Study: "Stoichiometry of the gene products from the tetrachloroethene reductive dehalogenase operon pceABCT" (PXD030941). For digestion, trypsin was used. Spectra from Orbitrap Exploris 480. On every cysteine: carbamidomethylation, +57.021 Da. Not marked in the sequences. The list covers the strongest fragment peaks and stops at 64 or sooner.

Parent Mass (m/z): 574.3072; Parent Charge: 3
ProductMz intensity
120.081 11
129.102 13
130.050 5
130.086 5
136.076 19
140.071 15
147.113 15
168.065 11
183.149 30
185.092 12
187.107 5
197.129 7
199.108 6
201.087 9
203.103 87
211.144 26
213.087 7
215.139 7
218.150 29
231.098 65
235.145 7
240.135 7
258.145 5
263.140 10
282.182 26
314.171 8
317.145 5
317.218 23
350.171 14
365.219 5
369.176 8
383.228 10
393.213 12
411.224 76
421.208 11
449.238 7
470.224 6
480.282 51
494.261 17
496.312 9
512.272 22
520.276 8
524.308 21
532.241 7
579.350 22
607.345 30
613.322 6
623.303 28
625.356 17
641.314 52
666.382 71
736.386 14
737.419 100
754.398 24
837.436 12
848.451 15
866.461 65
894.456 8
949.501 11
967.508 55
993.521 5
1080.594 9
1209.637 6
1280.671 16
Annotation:
737.419,y7
203.103,a2
411.224,internal EPLA
666.382,y6
231.098,b2
866.461,y8
967.508,y9
641.314,b6
480.282,y4
183.149,internal PL-CO
218.150,y2
623.303,b6-H2O
211.144,internal PL
282.182,internal PLA
754.398,b7
317.218,y3
579.350,y5
512.272,b5
524.308,internal PLAEI
136.076,Y immonium
494.261,b5-H2O
625.356,internal PLAEIT
1280.671,y12
147.113,y1
848.451,y8-H2O
350.171,internal SVY
736.386,b7-H2O
129.102,y1-H2O
837.436,b8-H2O
949.501,y9-H2O
421.208,internal ASVY
263.140,internal VY
1080.594,y10
201.087,internal AE
314.171,internal LAE
197.129,internal IT-H2O
240.135,internal ASV-H2O
449.238,internal SVYV
213.087,b2-H2O
235.145,internal VY-CO
215.139,internal IT
613.322,a6
1209.637,y11
187.107,internal SV
258.145,internal ASV
130.086,y1-NH3
Candidates:
* TEPLAEITEASVYVAK - 99%
Modified residues: none
Formula: C77H125N17O27
Monoisotopic mass: 1719.8931 Da
Error: +3.9 ppm
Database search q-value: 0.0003
Measured neutral mass: 1719.900 Da